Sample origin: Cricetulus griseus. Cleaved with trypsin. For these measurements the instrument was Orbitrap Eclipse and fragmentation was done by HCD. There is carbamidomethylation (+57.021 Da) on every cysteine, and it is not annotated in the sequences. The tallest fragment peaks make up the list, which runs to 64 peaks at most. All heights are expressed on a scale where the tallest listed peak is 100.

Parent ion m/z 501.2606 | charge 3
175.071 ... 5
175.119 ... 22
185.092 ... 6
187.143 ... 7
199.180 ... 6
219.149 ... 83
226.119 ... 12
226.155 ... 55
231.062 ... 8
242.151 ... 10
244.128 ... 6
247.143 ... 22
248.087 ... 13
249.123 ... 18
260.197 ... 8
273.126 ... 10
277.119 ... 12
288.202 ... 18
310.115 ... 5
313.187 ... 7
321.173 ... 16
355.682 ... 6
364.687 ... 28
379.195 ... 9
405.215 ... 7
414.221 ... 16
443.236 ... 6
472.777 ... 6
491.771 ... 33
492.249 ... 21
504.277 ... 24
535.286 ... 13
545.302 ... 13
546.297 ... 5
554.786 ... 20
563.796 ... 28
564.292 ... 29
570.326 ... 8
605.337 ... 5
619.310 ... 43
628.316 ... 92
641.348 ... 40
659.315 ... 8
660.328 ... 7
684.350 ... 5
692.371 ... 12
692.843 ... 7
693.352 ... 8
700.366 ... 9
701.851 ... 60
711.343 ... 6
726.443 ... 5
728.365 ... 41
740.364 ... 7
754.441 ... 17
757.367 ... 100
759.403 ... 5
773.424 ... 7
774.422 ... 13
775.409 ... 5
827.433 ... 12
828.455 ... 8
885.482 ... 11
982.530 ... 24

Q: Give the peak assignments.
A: y1 at 175.12, internal SP at 185.09, a2 at 219.15, internal PK at 226.16, internal QL at 242.15, b2 at 247.14, internal FE-CO at 249.12, internal FE at 277.12, y2 at 288.20, internal SPK at 313.19, b7-NH3^2 at 364.69, y6^2 at 379.20, y7^2 at 443.24, y8^2 at 491.77, y9^2 at 535.29, y4 at 545.30, y10-H2O^2 at 554.79, y10^2 at 563.80, y10^2 isotope at 564.29, y11-H2O^2 at 619.31, y11^2 at 628.32, y5 at 660.33, y12-H2O^2 at 692.84, y12^2 at 701.85, b7-NH3 at 728.37, y6-NH3 at 740.36, y7 at 885.48, y8 at 982.53

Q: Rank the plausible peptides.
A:
  VFEGSPKPDEQLR (confident)

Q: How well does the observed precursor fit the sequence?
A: The calculated m/z equals 501.2597; accordingly, the error equals +1.8 ppm.

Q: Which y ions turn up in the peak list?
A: y1, y2, y4, y5, y6, y7, y8, y9, y10, y11 and y12.

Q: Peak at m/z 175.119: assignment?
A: What appears at m/z 175.119 is y1, namely the last residue (R), charge 1+.